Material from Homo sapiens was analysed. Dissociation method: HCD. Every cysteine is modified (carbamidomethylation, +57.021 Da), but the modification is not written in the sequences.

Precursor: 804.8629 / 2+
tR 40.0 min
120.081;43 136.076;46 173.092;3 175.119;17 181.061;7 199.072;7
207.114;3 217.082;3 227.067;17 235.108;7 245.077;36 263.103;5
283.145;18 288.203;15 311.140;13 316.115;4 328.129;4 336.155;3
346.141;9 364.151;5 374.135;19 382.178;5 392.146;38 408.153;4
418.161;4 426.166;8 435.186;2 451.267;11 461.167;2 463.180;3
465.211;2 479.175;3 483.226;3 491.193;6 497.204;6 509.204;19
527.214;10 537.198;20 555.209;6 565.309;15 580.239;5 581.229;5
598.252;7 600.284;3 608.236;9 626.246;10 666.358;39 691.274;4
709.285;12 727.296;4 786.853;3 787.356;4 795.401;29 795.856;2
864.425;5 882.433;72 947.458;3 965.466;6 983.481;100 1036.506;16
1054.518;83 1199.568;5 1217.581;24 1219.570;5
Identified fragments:
175.119  y1
288.203  y2
451.267  y3
565.309  y4
666.358  y5
795.401  y6
882.433  y7
983.481  y8
1054.518  y9
1217.581  y10
245.077  b2
392.146  b3
555.209  b4
626.246  b5
727.296  b6
864.425  y7-H2O
965.466  y8-H2O
1036.506  y9-H2O
1199.568  y10-H2O
600.284  y10-H2O(2+)
227.067  b2-H2O
374.135  b3-H2O
537.198  b4-H2O
608.236  b5-H2O
709.285  b6-H2O
217.082  a2
364.151  a3
527.214  a4
598.252  a5
795.856  precursor-H2O(2+)
173.092  internal-AT
207.114  internal-YA-CO
235.108  internal-YA
263.103  internal-DF
283.145  internal-FY-CO
311.140  internal-FY
336.155  internal-YAT
382.178  internal-FYA
426.166  internal-DFY
483.226  internal-FYAT
497.204  internal-DFYA
120.081  immonium F
136.076  immonium Y
Possible identities:
- EDFYATSETNYIR	99%
Molecular formula: C71H101N17O26
Precursor error: +0.5 ppm
Intensity explained: 88%
Cleavages seen: 11 of 12